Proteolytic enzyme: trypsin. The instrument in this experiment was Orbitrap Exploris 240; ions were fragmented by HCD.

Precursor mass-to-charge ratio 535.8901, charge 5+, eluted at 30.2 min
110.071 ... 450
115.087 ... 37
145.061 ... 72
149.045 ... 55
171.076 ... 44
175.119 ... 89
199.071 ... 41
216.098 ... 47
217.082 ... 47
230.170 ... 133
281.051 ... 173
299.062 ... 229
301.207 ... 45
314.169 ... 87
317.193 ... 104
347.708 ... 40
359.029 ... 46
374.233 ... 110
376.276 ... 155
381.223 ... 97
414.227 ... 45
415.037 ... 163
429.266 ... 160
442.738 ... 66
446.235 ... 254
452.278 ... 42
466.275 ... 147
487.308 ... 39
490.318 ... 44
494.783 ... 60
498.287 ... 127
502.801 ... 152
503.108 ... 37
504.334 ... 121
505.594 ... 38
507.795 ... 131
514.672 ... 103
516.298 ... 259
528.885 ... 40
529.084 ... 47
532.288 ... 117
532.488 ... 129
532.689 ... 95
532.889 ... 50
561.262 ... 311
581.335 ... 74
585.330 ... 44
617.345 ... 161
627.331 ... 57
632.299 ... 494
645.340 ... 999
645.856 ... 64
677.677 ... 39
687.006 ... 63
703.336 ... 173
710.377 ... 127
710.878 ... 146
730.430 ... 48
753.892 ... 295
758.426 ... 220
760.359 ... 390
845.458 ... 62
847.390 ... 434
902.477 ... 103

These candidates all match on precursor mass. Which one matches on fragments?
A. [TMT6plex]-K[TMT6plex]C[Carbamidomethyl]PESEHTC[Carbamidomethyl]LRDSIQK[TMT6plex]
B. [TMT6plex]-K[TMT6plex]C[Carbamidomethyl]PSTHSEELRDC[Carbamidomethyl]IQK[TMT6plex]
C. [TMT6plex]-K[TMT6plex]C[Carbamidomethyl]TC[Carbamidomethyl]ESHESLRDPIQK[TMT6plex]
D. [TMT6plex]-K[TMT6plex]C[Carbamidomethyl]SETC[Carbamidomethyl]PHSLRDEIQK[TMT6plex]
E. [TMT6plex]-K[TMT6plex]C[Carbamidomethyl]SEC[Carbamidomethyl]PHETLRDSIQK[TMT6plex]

Result: B, [TMT6plex]-K[TMT6plex]C[Carbamidomethyl]PSTHSEELRDC[Carbamidomethyl]IQK[TMT6plex]. Matched b and y ions stand at 4 for A, 11 for B, 4 for C, 4 for D and 4 for E.

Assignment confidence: near certain, 99%
Assigned peaks: 110.07: H immonium, 230.17: intact tag, 374.23: b2^2+, 376.28: y1, 466.28: b4^2+, 487.31: y2-NH3, 504.33: y2, 505.59: b9^3+, 507.80: b5-H2O^2+, 532.29: parent-H2O^5+, 532.49: parent-NH3^5+, 532.69: parent-NH3^5+ isotope, 532.89: parent-NH3^5+ 2nd isotope, 581.34: y7^2+, 585.33: b6^2+, 645.86: y8^2+, 687.01: b13^3+, 710.38: y9^2+, 710.88: y9^2+ isotope, 730.43: b2-NH3, 753.89: y10^2+
Further peaks fit a co-eluting peptide: [TMT6plex]-AQSELSGAADEAAR/3 at m/z 535.61, with 175.12: y1, 317.19: y3, 429.27: b2, 446.24: y4, 516.30: b3, 561.26: y5, 632.30: y6, 645.34: b4, 703.34: y7, 758.43: b5, 760.36: y8, 845.46: b6, 847.39: y9, 902.48: b7